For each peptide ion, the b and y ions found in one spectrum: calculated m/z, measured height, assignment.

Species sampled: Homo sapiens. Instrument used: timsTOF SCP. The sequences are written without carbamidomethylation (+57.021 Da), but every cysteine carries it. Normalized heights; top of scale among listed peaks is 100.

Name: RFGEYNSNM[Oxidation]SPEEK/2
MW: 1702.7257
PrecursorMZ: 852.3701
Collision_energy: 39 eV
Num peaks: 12
276.1554 39 y2
490.2408 51 b4
502.2508 69 y4
589.2828 75 y5
653.3042 100 b5
767.3471 83 b6
850.3611 36 y7
854.3792 57 b7
968.4221 7 b8
1051.4360 31 y9
1115.4575 52 b9
1202.4895 42 b10

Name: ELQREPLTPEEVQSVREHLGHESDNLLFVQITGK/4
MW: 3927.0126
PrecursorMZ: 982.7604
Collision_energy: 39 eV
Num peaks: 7
418.2660 25 y4
546.3246 100 y5
732.3907 73 y13(2+)
792.4614 66 y7
905.5455 96 y8
1018.6295 49 y9
1132.6725 34 y10

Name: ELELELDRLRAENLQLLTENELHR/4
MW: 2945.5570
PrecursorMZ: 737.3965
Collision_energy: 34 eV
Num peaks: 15
243.1339 76 b2
372.1765 49 b3
399.1987 89 y6(2+)
425.2619 64 y3
506.2645 97 y8(2+)
554.3045 49 y4
668.3475 41 y5
791.4152 100 b13(2+)
797.3900 45 y6
898.4377 49 y7
911.9865 56 b15(2+)
968.5286 86 b16(2+)
1011.5218 38 y8
1025.0706 31 b17(2+)
1124.6058 33 y9

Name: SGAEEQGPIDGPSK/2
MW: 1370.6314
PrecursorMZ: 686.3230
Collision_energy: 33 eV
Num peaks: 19
216.0979 24 b3
331.1976 21 y3
345.1405 43 b4
388.2191 66 y4
474.1831 54 b5
503.2460 65 y5
602.2416 83 b6
616.3301 24 y6
659.2631 27 b7
713.3828 48 y7
756.3159 18 b8
770.4043 100 y8
869.4000 21 b9
898.4629 46 y9
984.4269 15 b10
1027.5055 23 y10
1041.4484 20 b11
1156.5481 21 y11
1225.5331 9 b13

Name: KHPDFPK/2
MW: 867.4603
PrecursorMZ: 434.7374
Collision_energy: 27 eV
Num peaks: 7
244.1656 84 y2
266.1612 58 b2
391.2340 100 y3
506.2609 56 y4
603.3137 97 y5
625.3093 65 b5
740.3726 63 y6

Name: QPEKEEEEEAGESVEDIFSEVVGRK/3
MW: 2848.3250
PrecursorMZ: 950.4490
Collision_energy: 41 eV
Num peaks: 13
360.2354 61 y3
517.8033 100 y9(2+)
558.3722 58 y5
612.2988 88 b5
687.4148 83 y6
689.3723 43 y12(2+)
774.4468 38 y7
921.5153 48 y8
1034.5994 78 y9
1055.0028 94 y19(2+)
1149.6262 48 y10
1184.0453 82 y21(2+)
1377.7373 8 y12

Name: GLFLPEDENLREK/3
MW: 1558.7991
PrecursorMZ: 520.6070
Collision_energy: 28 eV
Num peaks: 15
276.1554 20 y2
318.1812 7 b3
431.2653 17 b4
432.2565 8 y3
516.7515 8 y8(2+)
545.3406 15 y4
565.2778 100 y9(2+)
621.8199 22 y10(2+)
659.3835 16 y5
695.3541 19 y11(2+)
707.3541 27 b12(2+)
788.4261 9 y6
903.4531 11 y7
1032.4956 20 y8
1129.5483 16 y9

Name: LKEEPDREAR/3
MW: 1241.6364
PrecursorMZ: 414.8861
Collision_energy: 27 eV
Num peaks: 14
246.1561 8 y2
266.1535 7 y4(2+)
371.2289 6 b3
372.1934 34 y6(2+)
375.1987 13 y3
436.7147 35 y7(2+)
499.2511 3 b8(2+)
500.2715 14 b4
501.2360 100 y8(2+)
531.2997 7 y4
565.2834 61 y9(2+)
646.3267 6 y5
712.3512 7 b6
743.3795 2 y6

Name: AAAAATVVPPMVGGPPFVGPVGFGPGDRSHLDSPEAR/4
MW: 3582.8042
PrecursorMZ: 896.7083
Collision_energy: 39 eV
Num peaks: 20
214.1186 78 b3
285.1557 72 b4
356.1928 100 b5
457.2405 43 b6
556.3090 50 b7
559.2834 68 y5
584.2969 83 y10(2+)
655.3774 55 b8
747.3582 80 y14(2+)
752.4301 38 b9
820.8924 58 y15(2+)
947.4637 41 y18(2+)
975.9745 43 y19(2+)
980.5234 50 b11
1011.4854 95 y9
1025.5087 64 y20(2+)
1099.0428 78 y21(2+)
1147.5692 55 y22(2+)
1196.0957 48 y23(2+)
1253.1171 66 y25(2+)